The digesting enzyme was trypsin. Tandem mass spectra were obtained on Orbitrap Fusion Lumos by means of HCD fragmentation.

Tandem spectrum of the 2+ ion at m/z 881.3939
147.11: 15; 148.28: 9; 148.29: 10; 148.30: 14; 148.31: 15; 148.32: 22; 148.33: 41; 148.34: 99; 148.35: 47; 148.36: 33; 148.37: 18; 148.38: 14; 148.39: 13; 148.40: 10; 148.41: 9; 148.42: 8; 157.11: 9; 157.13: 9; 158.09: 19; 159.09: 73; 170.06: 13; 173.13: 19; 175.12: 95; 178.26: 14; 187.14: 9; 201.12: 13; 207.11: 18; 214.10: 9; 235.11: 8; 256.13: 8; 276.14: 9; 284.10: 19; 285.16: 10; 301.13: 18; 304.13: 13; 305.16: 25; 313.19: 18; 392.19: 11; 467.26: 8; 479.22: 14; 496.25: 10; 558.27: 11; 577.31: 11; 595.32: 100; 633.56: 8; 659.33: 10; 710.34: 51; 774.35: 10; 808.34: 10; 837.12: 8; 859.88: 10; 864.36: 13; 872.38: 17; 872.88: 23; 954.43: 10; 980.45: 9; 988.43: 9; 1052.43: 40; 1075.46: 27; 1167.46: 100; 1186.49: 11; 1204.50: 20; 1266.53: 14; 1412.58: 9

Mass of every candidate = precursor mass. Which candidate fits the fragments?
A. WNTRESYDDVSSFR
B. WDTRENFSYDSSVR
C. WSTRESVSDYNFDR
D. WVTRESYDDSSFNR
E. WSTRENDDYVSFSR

The answer is WNTRESYDDVSSFR, option A.

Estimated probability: 0.99
Ions assigned: 175.12 y1 +R | 496.25 y4 +SSF | 595.32 y5 +V | 710.34 y6 +D | 988.43 y8 +YD | 1075.46 y9 +S | 1204.50 y10 +E | 301.13 b2 +WN | 558.27 b4 +TR | 774.35 b6 +ES | 1052.43 b8 +YD | 1167.46 b9 +D | 1266.53 b10 +V | 157.11 y1-18 | 158.09 y1-17 | 305.16 y2-17 | 392.19 y3-17 | 479.22 y4-17 | 577.31 y5-18 | 808.34 y7-17 | 1186.49 y10-18 | 284.10 b2-17 | 872.38 precursor-18(2+) | 872.88 precursor-17(2+) | 207.11 internal SF-28 | 235.11 internal SF | 159.09 immonium W